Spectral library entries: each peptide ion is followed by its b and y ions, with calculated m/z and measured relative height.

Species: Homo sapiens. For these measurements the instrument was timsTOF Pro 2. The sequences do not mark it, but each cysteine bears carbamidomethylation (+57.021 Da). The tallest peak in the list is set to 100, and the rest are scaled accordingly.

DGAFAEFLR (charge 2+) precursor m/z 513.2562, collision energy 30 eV
(635.351,100) <y5>
(564.314,88) <y4>
(435.271,62) <y3>
(782.420,59) <y6>
(853.457,27) <y7>
(910.478,24) <y8>
(244.093,23) <b3>
(391.161,3) <b4>

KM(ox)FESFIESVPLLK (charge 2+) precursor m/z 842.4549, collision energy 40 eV
(470.334,100) <y4>
(276.138,57) <b2>
(656.434,48) <y6>
(552.249,39) <b4>
(785.477,34) <y7>
(786.349,31) <b6>
(899.433,22) <b7>
(639.281,20) <b5>

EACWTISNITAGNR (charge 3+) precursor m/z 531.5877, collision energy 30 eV
(346.183,100) <y3>
(417.220,91) <y4>
(518.268,68) <y5>
(631.352,66) <y6>
(962.404,45) <b8>

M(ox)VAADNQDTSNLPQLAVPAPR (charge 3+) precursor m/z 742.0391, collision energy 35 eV
(474.785,100) <y9^2>
(723.451,66) <y7>
(989.503,53) <y19^2>
(440.262,47) <y4>
(610.367,47) <y6>
(962.388,45) <b9>
(1363.769,40) <y13>
(504.212,36) <b5>
(948.562,35) <y9>
(1163.463,24) <b11>
(539.330,24) <y5>

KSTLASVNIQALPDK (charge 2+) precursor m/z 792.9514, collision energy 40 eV
(359.193,100) <y3>
(317.182,88) <b3>
(472.277,83) <y4>
(784.456,67) <y7>
(430.266,65) <b4>
(588.335,57) <b6>
(671.372,55) <y6>
(687.404,54) <b7>
(1084.600,54) <y10>
(898.499,52) <y8>
(501.303,52) <b5>
(1155.637,38) <y11>
(1226.710,33) <b12>

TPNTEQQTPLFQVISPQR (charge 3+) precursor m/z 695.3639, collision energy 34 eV
(699.415,100) <y6>
(600.346,69) <y5>
(400.230,65) <y3>
(1110.543,61) <b10>
(827.473,55) <y7>
(900.406,53) <b8>
(671.299,53) <b6>
(974.542,48) <y8>
(487.262,40) <y4>
(799.358,36) <b7>
(543.241,30) <b5>

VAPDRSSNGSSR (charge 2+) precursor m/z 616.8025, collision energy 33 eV
(520.247,100) <y5>
(406.204,23) <y4>
(349.183,19) <y3>
(607.279,16) <y6>
(262.151,15) <y2>
(827.401,6) <b8>

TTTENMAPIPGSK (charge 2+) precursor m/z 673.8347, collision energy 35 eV
(800.433,100) <y8>
(388.219,63) <y4>
(669.393,49) <y7>
(914.476,43) <y9>
(433.193,38) <b4>
(959.450,37) <b9>
(1144.567,37) <y11>
(598.356,33) <y6>
(846.366,31) <b8>
(678.276,25) <b6>
(304.150,24) <b3>
(547.236,23) <b5>
(1043.519,7) <y10>

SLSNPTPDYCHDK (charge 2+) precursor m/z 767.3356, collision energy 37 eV
(600.299,100) <b6>
(262.140,99) <y2>
(934.372,75) <y7>
(559.229,69) <y4>
(1132.473,64) <y9>
(1035.420,64) <y8>
(1333.548,51) <y11>
(1135.472,37) <b10>

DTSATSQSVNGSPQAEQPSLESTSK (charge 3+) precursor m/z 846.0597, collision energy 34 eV
(701.346,100) <y13^2>
(830.395,70) <y16^2>
(335.193,61) <y3>
(778.321,55) <b8>
(923.445,50) <y18^2>
(848.436,41) <y8>
(1160.549,40) <y23^2>
(563.231,39) <b6>
(1135.486,36) <b12>